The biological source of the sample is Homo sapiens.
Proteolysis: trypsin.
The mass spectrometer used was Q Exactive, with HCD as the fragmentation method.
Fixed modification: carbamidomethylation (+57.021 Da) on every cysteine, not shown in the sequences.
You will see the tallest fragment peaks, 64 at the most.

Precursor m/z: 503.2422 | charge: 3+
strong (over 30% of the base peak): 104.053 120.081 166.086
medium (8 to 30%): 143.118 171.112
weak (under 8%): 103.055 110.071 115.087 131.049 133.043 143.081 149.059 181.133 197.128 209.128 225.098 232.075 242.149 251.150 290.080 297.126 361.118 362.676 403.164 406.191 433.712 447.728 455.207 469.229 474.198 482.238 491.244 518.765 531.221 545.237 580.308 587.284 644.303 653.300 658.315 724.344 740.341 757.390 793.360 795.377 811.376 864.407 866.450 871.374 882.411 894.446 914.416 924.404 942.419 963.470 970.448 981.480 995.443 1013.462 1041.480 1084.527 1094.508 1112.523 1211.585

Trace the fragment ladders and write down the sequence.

With a charge of 3+, the precursor at m/z 503.2422 amounts to 1506.705 Da as a neutral molecule.

y series | from C-terminus | start H2O + H+ (19.018):
y1 166.086: +147.068 = F
y2 297.126: +131.040 = M
y? 864.407: +567.281 = an open gap
Remaining mass between the last y ion and MH+: 643.31 = an open gap

b ions, from the N-terminus, starting at a proton (1.007):
b2 171.112: +170.105 = a gap, perhaps A + V, or G + L/I
b3 242.149: +71.037 = A
b5 531.221: +289.072 = a gap, perhaps C(+57.02) + E
b6 644.303: +113.082 = L/I
b7 757.390: +113.087 = L/I
b8 894.446: +137.056 = H
b9 981.480: +87.034 = S
b10 1112.523: +131.043 = M
b11 1211.585: +99.062 = V
Beyond the last b ion, up to the whole peptide (MH+, less water): 278.12 = a gap, perhaps F + M

Combined: [170.105]A[289.072]LLHSMVMF. These steps give only the mass of each gap. L = Leu or Ile.

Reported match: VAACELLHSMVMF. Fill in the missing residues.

VA accounts for the 170.105 gap (calc. 170.106).
C[Carbamidomethyl]E accounts for the 289.072 gap (calc. 289.073).
Calculated mass 1506.703 Da; observed 1506.705 Da.

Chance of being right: 99%
Peak assignments: 104.053: immonium M, 110.071: immonium H, 115.087: internal AA-CO, 120.081: immonium F, 133.043: immonium C(cam), 143.081: internal AA, 143.118: a2+, 166.086: y1+, 171.112: b2+, 225.098: internal HS, 232.075: internal AC, 242.149: b3+, 251.150: internal LH, 290.080: internal CE, 297.126: y2+, 361.118: internal ACE, 403.164: internal CEL, 447.728: b8++, 455.207: internal HSMV, 474.198: internal ACEL, 482.238: b9-H2O++, 491.244: b9++, 531.221: b5+, 644.303: b6+, 757.390: b7+, 864.407: y7+, 866.450: a8+, 894.446: b8+, 963.470: b9-H2O+, 981.480: b9+, 1084.527: a10+, 1094.508: b10-H2O+, 1112.523: b10+, 1211.585: b11+